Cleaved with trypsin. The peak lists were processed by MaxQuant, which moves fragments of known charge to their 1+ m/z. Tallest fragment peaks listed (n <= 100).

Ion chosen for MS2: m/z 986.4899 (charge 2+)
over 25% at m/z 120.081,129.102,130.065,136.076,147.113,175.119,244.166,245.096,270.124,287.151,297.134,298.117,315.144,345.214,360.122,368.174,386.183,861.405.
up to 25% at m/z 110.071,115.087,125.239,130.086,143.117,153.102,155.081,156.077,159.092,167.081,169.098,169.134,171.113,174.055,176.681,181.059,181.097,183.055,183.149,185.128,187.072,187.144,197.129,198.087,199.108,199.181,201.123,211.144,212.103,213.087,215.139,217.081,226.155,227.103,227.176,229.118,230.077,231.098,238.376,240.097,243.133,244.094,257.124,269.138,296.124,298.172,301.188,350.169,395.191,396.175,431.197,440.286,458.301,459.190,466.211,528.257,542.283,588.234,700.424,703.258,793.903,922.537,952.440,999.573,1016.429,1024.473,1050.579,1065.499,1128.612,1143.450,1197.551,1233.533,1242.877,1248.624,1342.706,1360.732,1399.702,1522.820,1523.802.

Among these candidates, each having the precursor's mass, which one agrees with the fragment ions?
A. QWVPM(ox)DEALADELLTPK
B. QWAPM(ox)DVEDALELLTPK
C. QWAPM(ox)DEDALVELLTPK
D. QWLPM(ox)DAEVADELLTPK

Chosen: B (QWAPM(ox)DVEDALELLTPK).

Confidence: very high, 99%
Fragment assignments: 147.113: y1; 244.166: y2; 345.214: y3; 458.301: y4; 700.424: y6; 999.573: y9; 1128.612: y10; 1342.706: y12; 793.903: y14++; 315.144: b2; 386.183: b3; 129.102: y1-H2O; 130.086: y1-NH3; 226.155: y2-H2O; 440.286: y4-H2O; 297.134: b2-H2O; 298.117: b2-NH3; 368.174: b3-H2O; 466.211: b4-NH3; 287.151: a2; 360.122: int(PM(ox)D); 459.190: int(PM(ox)DV); 588.234: int(PM(ox)DVE); 703.258: int(PM(ox)DVED); 159.092: imm(W)